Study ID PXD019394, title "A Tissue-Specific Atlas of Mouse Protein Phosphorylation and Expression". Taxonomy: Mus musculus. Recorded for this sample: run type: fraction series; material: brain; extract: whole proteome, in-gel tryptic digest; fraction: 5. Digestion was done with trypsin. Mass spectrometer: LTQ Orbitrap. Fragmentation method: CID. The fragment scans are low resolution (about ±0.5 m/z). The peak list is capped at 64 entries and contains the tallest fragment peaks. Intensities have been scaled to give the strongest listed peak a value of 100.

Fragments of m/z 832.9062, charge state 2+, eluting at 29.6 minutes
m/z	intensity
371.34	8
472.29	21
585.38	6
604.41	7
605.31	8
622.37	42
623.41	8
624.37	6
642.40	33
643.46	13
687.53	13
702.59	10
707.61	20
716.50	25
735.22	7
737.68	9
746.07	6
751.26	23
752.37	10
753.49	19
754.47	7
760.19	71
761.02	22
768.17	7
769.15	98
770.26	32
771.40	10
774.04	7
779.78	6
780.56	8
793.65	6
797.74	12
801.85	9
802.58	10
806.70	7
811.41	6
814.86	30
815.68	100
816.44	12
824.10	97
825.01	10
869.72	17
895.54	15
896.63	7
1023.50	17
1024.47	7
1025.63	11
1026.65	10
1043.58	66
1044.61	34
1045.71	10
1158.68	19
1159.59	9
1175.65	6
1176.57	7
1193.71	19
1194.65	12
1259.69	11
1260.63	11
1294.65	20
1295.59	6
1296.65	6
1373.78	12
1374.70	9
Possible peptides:
* KYNTDC(+71.04)VQGLTHSK 90%
Modified residues: propionamide on C6
Chemical formula: C70H113N21O24S
Calculated mass: 1663.7988 Da
Share of listed intensity explained: 61%
Protein: Sodium/potassium-transporting ATPase subunit alpha-3 (Atp1a3, Q6PIC6)
Residues: 44-57
Protein's organism: Mus musculus
Measured neutral mass: 1663.798 Da
Order taken from the database: C6-V7, S13-K14
Interpreted peaks:
| m/z | ion |
|---|---|
| 371.34 | y3+ |
| 472.29 | y4+ |
| 585.38 | y5+ |
| 604.41 | b5-H2O+ |
| 605.31 | b5-NH3+ |
| 622.37 | b5+ |
| 623.41 | b5+ M+1 |
| 642.40 | y6+ |
| 643.46 | y6+ M+1 |
| 687.53 | y12++ |
| 716.50 | b12++ |
| 760.19 | b13++ or y13-H2O++ |
| 769.15 | y13++ |
| 824.10 | precursor-H2O++ |
| 895.54 | b7+ |
| 896.63 | b7+ M+1 |
| 1023.50 | b8+ |
| 1024.47 | b8+ M+1 |
| 1043.58 | y9+ |
| 1044.61 | y9+ M+1 |
| 1158.68 | y10+ |
| 1159.59 | y10+ M+1 |
| 1175.65 | b10-H2O+ |
| 1176.57 | b10-NH3+ |
| 1193.71 | b10+ |
| 1194.65 | b10+ M+1 |
| 1259.69 | y11+ |
| 1260.63 | y11+ M+1 |
| 1294.65 | b11+ |
| 1295.59 | b11+ M+1 |
| 1373.78 | y12+ |
| 1374.70 | y12+ M+1 |